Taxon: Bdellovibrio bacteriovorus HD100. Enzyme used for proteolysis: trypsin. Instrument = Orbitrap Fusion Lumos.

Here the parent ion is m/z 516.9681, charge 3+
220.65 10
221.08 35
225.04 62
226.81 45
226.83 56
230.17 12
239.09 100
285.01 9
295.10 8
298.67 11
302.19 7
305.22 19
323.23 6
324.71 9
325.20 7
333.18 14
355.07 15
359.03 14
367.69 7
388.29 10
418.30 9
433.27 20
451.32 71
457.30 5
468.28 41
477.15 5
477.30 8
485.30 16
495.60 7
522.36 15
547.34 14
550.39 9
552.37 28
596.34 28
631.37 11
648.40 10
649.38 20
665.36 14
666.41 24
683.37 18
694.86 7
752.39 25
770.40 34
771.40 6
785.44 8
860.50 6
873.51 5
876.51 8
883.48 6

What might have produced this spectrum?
{"[TMTpro]-YQSSLNTK[TMTpro]": "99%"}

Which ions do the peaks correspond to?
* 305.22 = intact tag
* 324.71 = y3-H2O 2+
* 325.20 = y3-NH3 2+
* 451.32 = y1
* 468.28 = b1
* 552.37 = y2
* 596.34 = b2
* 648.40 = y3-H2O
* 649.38 = y3-NH3
* 665.36 = b3-H2O
* 666.41 = y3
* 683.37 = b3
* 752.39 = b4-H2O
* 770.40 = b4
* 883.48 = b5